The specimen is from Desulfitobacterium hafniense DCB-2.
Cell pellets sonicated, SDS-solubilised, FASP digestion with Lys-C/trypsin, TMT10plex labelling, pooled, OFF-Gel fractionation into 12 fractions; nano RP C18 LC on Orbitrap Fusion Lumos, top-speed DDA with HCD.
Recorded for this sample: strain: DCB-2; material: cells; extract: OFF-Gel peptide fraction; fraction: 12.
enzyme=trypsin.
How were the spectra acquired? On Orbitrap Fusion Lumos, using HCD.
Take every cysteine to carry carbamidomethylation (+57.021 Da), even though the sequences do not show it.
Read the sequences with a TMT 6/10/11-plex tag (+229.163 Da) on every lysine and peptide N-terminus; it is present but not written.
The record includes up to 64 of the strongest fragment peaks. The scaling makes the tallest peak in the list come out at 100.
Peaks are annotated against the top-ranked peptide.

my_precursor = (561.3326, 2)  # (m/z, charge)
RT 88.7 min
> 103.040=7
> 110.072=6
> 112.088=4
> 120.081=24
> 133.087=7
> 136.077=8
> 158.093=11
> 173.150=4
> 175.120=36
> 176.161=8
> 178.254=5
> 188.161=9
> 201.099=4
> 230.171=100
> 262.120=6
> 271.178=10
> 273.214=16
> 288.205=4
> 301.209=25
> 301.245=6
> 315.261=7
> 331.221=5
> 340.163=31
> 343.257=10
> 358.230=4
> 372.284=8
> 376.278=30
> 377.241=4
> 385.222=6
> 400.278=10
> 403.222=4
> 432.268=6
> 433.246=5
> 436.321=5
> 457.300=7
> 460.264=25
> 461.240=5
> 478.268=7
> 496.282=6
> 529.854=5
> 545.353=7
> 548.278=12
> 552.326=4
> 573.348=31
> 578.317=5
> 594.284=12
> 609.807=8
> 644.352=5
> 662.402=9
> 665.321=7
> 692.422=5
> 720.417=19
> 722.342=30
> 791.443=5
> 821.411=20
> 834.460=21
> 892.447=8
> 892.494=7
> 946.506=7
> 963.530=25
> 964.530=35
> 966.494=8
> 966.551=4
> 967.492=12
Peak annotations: 175.12 (y1 +R), 288.21 (y2 +L), 662.40 (y5 +LFN), 791.44 (y6 +E), 331.22 (b1 +T), 460.26 (b2 +E), 573.35 (b3 +L), 720.42 (b4 +F), 834.46 (b5 +N), 158.09 (y1-NH3), 271.18 (y2-NH3), 385.22 (y3-NH3), 432.27 (a2), 545.35 (a3), 692.42 (a4), 552.33 (precursor-H2O(2+)), 112.09 (immonium R-NH3), 120.08 (immonium F), 230.17 (cleaved tag)
Possible peptides:
  TELFNLR | near certain
Formula: C48[13C]4H85N12[15N]O14
Calculated monoisotopic mass: 1120.6443 Da
Precursor mass error: +5.6 ppm
Protein: Large ribosomal subunit protein uL29 (rpmC, B8G1X4)
Location: 23-29
Protein's organism: Desulfitobacterium hafniense
Order not fixed by the main ion series: none